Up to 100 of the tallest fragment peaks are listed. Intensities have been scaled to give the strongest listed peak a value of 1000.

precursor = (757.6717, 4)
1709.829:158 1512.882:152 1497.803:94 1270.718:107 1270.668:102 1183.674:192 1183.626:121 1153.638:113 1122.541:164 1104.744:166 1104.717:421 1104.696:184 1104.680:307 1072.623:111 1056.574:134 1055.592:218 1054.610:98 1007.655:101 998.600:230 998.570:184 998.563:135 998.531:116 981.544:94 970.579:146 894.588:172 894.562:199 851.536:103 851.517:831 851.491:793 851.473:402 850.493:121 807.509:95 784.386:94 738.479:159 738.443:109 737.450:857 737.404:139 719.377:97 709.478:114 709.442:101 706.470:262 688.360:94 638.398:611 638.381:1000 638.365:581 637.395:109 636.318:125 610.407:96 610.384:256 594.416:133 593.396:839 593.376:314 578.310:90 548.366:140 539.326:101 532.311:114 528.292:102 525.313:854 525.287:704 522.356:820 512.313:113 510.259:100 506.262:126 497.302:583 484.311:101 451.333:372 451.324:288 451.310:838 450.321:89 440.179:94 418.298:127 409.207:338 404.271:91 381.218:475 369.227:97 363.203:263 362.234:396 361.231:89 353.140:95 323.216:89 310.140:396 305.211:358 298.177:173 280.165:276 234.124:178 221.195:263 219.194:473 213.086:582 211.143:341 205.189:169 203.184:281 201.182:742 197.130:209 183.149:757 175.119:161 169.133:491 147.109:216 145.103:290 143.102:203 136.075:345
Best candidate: [+304.2054]-GYLVNFGQSSGTPDPVPLSTLAAK[+304.2054]
Probability correct: 99%
Molecular formula: C123[13C]14H219N33[15N]2O41; Calculated monoisotopic mass: 3026.6538 Da; Mass error: +1.3 ppm; Backbone bonds with an ion: 18 of 23; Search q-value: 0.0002
Peak identities:
- 638.38: b3
- 737.45: b4
- 593.40: y3
- 522.36: y2
- 851.49: b5
- 525.29: b2
- 497.30: a2
- 310.14: int PDP
- 362.23: b1
- 305.21: tag ion
- 136.08: immonium Y
- 409.21: int PDPV
- 593.38: y9-H2O++
- 451.32: y1
- 280.17: int PLS-H2O
- 706.47: y4
- 610.38: a3
- 1055.59: b7
- 894.56: y6
- 1104.70: y8
- 298.18: int PLS
- 1709.83: b14-H2O
- 1512.88: y12
- 998.56: b6
- 506.26: int PDPVP
- 1183.63: b8
- 1270.67: b9
- 1007.66: y7
- 807.51: y5
- 981.54: b6-NH3
- 404.27: y5++

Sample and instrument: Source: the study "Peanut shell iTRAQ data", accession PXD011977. This one is from Arachis hypogaea. Sample details: run type: fraction series; material: shell; extract: high-pH reversed-phase peptide fraction; itraq channels: mixed treatment conditions. Peptides were generated by digestion with trypsin. Tandem mass spectra were obtained on TripleTOF 5600.